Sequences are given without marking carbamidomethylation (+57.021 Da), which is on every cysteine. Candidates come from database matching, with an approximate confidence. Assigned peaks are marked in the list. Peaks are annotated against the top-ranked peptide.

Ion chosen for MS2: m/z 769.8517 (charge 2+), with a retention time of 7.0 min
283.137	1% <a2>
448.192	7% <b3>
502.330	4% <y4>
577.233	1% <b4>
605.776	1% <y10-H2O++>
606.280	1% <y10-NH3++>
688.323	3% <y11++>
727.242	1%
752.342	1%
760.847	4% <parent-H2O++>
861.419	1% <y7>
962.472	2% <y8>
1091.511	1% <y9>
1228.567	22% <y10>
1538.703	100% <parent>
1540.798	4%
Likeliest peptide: YFHETDEDINKK, 99%
Modifications: none; Chemical formula: C68H99N17O24; Theoretical neutral mass: 1537.7049 Da; Bond coverage: 6 of 11; Observed mass: 1537.689 Da; Specificity: one end was not made by the enzyme; Order not fixed by the main ion series: D6-D8, I9-K12

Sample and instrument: Peptides were produced with trypsin as the protease.